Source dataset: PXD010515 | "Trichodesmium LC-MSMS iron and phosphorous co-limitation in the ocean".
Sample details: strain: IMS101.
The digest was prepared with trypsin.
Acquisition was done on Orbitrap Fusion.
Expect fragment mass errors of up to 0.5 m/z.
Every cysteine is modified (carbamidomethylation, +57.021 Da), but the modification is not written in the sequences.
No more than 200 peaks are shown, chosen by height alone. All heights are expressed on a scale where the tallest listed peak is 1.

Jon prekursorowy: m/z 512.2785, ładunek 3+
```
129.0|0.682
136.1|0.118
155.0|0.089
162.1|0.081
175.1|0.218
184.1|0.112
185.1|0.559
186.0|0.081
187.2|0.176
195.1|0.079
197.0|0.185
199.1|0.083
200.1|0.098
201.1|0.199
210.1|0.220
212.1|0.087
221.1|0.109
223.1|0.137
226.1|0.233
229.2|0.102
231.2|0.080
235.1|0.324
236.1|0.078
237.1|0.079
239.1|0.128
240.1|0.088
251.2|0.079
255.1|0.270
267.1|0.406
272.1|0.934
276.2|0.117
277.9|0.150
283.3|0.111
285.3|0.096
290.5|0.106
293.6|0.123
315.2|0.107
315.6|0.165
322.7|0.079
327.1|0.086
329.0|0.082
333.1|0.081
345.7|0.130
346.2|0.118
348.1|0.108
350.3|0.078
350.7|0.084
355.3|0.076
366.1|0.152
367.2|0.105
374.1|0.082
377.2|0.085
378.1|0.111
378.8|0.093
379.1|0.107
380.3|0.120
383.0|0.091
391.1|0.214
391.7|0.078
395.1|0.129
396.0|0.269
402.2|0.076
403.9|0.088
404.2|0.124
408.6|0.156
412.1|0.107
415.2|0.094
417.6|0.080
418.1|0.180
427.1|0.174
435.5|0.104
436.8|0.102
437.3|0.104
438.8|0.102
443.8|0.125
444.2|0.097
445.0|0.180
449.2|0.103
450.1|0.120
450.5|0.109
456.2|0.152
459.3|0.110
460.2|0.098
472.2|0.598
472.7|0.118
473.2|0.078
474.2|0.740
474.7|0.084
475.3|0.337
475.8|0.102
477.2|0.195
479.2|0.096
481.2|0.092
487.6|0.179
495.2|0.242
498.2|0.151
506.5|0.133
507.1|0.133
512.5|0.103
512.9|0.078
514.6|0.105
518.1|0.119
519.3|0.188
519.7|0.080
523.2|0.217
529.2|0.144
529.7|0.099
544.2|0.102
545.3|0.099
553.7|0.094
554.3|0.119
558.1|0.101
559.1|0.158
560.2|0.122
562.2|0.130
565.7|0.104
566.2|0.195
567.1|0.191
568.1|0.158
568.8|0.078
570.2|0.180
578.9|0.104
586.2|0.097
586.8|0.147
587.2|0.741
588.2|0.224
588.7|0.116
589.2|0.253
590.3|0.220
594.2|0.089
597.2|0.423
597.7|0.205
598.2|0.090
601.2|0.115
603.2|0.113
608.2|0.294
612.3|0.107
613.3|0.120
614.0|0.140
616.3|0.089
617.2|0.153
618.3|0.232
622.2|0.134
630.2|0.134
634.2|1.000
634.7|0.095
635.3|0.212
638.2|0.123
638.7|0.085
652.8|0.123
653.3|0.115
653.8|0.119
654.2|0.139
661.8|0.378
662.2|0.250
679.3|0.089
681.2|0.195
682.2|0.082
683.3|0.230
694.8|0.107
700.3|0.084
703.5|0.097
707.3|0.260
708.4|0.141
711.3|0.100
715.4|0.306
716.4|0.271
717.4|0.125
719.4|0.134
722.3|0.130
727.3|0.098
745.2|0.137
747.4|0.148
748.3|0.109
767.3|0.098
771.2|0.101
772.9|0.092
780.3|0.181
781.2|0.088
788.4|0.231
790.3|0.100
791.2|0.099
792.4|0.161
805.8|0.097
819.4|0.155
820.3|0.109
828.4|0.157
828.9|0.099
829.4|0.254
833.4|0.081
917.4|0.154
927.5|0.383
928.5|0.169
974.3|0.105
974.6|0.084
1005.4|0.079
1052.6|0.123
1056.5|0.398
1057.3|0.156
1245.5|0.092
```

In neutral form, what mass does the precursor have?
(m/z − 1.00728) × 3 = 1533.814 Da.

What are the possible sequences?
- LVEHEVLKDAEPR 99%

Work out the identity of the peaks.
y1+ = 175.1, y2+ = 272.1, y4+ = 472.2, y4++ = 237.1, y5+ = 587.2, y6+ = 715.4, y7+ = 828.4, y8+ = 927.5, y9+ = 1056.5, y10++ = 597.2, y11++ = 661.8, y12++ = 711.3, b4+ = 479.2, b5+ = 608.2, b6+ = 707.3, b9+++ = 355.3, y9-H2O++ = 519.7, b2-H2O+ = 195.1, a2+ = 185.1, b8++ or y12+++ = 474.7, y5+ 13C = 588.2, b6+ 13C = 708.4, y8+ 13C = 928.5, y9+ 13C = 1057.3

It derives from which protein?
NAD(P)H-quinone oxidoreductase chain 4 1 (ndhD1, Q118H6), residues 449 to 461.

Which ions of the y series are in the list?
y1, y2, y4, y5, y6, y7, y8, y9, y10, y11 and y12.

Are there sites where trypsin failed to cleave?
Yes; the enzyme missed 1, after K8.

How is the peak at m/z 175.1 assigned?
For m/z 175.1, the assignment is y1+: the last residue (R), charge 1+.